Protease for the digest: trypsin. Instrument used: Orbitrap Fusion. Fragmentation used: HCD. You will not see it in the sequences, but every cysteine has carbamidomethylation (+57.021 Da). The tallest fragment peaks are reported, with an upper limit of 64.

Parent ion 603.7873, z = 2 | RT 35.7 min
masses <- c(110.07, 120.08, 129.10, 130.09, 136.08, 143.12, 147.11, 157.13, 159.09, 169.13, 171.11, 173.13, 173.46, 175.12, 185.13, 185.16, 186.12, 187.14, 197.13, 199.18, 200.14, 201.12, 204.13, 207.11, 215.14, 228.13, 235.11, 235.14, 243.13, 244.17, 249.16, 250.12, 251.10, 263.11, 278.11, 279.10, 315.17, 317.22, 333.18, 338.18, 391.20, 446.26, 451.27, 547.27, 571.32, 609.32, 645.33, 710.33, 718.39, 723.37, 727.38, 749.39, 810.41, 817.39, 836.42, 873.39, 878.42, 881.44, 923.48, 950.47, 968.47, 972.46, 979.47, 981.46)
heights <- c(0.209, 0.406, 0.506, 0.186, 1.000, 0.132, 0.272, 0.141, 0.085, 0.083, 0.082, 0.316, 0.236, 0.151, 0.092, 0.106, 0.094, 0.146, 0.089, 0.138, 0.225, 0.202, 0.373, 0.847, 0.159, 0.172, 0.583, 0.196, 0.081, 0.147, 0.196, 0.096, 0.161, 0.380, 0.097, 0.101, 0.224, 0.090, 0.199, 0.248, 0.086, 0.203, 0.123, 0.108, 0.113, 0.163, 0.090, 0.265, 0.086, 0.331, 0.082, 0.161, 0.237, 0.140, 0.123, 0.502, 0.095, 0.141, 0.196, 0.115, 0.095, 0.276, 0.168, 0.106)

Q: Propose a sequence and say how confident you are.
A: AYVYYDDLGK
P(correct): 0.99
Other contenders: n/a

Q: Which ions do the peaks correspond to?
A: 136.08: immonium Y | 207.11: a2 | 235.11: b2 | 129.10: y1-H2O | 873.39: y7 | 204.13: y2 | 972.46: y8 | 147.11: y1 | 710.33: y6 | 130.09: y1-NH3 | 547.27: y5 | 186.12: y2-H2O | 317.22: y3

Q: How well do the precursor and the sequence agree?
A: Expected m/z 603.7875; deviation -0.3 ppm.

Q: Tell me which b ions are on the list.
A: b2.

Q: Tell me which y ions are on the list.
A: y1, y2, y3, y5, y6, y7 and y8.

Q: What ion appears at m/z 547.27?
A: Ion y5 is the peak at m/z 547.27: the last 5 residues (DDLGK), charge 1+.